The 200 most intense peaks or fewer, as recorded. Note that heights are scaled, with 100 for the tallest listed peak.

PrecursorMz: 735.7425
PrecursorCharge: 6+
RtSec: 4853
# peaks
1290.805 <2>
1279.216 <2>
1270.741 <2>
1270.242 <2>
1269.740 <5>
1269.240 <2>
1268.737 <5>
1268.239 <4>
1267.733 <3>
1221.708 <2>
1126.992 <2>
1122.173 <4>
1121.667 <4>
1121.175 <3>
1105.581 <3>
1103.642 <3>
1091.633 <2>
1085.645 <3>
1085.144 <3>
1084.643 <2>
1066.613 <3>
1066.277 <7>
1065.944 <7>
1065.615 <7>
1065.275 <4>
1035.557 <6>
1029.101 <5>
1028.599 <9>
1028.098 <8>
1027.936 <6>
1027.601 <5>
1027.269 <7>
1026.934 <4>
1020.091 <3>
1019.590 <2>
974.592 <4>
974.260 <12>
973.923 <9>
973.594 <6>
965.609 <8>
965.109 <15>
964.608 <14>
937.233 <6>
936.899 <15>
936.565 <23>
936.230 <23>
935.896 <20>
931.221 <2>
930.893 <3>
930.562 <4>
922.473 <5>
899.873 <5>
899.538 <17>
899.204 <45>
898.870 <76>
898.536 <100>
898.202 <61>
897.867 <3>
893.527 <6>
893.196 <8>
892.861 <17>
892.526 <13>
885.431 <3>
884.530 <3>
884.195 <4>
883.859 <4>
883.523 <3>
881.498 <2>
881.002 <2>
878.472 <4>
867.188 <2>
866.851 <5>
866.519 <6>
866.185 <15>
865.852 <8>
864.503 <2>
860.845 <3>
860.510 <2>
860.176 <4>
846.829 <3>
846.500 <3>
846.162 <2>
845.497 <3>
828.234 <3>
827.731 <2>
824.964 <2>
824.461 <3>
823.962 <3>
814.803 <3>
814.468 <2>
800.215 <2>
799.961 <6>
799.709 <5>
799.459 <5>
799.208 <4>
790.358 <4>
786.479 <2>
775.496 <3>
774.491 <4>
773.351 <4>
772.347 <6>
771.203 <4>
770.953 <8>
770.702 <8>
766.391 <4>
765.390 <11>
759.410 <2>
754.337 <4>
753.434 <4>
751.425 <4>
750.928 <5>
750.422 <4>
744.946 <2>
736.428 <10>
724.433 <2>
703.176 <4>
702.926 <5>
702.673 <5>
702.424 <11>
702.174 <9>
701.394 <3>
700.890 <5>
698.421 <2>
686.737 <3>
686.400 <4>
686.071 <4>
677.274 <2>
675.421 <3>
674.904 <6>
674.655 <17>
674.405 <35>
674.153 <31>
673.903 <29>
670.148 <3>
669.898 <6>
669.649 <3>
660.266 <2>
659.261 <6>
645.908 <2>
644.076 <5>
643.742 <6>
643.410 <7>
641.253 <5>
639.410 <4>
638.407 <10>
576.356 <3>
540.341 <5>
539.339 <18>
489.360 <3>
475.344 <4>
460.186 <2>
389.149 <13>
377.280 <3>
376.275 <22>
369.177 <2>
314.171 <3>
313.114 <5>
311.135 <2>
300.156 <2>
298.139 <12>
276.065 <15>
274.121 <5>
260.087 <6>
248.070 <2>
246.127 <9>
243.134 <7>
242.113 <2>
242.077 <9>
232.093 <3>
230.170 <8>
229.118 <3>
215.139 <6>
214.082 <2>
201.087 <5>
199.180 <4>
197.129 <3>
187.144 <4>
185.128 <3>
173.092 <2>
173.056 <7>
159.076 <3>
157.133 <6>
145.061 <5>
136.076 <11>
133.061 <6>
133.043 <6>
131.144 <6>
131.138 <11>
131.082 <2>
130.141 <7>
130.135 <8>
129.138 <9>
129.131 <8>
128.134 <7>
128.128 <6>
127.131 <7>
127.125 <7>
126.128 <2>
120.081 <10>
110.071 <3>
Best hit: DGSASGTTLLEALDC(+57.02)ILPPTRPTDK(+229.16)PLRLPLQDVYK(+229.16)
Assignment confidence: strong, 90%
Molecular formula: C190[13C]8H328N48[15N]2O60S
Theoretical neutral mass: 4408.4082 Da
Mass error: +0.7 ppm
Share of listed intensity explained: 55%
Protein match: Elongation factor 1-alpha 1 (Eef1a1, P10126)
Position in protein: 220-255
Organism: Mus musculus
Labelled peaks: 126.128 = tag reporter, 127.125 = tag reporter, 127.131 = tag reporter, 128.128 = tag reporter, 128.134 = tag reporter, 129.131 = tag reporter, 129.138 = tag reporter, 130.135 = tag reporter, 130.141 = tag reporter, 131.138 = tag reporter, 131.144 = tag reporter, 133.043 = C(cam) immonium, 136.076 = Y immonium, 145.061 = a2, 173.056 = b2, 230.170 = cleaved tag, 232.093 = a3, 242.077 = b3-H2O, 260.087 = b3, 300.156 = internal ALD, 313.114 = b4-H2O, 314.171 = internal LEA, 376.275 = y1, 377.280 = y1 M+1, 389.149 = internal LDC(+57.02), 460.186 = internal ALDC(+57.02), 539.339 = y2, 540.341 = y2 M+1, 638.407 = y3, 639.410 = y3 M+1, 643.410 = y12 3+, 643.742 = y12 3+ M+1, 644.076 = y12 3+ M+2, 659.261 = b8-H2O, 660.266 = b8-H2O M+1, 677.274 = b8, 753.434 = y4, 772.347 = b9-H2O, 773.351 = b9-H2O M+1, 790.358 = b9, 865.852 = y18 3+, 866.185 = y18 3+ M+1, 866.519 = y18 3+ M+2, 866.851 = y18 3+ M+3, 885.431 = b10-H2O, 898.202 = y19 3+, 898.536 = y19 3+ M+1, 898.870 = y19 3+ M+2, 899.204 = y19 3+ M+3, 935.896 = y20 3+, 936.230 = y20 3+ M+1, 936.565 = y20 3+ M+2, 936.899 = y20 3+ M+3, 964.608 = y12 2+, 965.109 = y12 2+ M+1, 965.609 = y12 2+ M+2, 973.594 = y21 3+, 973.923 = y21 3+ M+1, 974.260 = y21 3+ M+2, 974.592 = y21 3+ M+3, 1026.934 = y22 3+, 1027.269 = y22 3+ M+1, 1027.601 = y22 3+ M+2, 1027.936 = y22 3+ M+3, 1065.275 = y23 3+, 1065.615 = y23 3+ M+1, 1065.944 = y23 3+ M+2, 1066.277 = y23 3+ M+3, 1091.633 = y7, 1121.175 = y15 2+, 1121.667 = y15 2+ M+1, 1122.173 = y15 2+ M+2

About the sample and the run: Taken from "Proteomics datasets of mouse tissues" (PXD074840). Source species: Mus musculus. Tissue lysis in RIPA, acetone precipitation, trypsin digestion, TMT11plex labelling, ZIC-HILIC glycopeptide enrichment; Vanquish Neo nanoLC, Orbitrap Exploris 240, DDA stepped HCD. Sample conditions: strain: C57BL/6N; sex: male and female mixed in TMT set. enzyme=trypsin. Measured on Orbitrap Exploris 240 (HCD).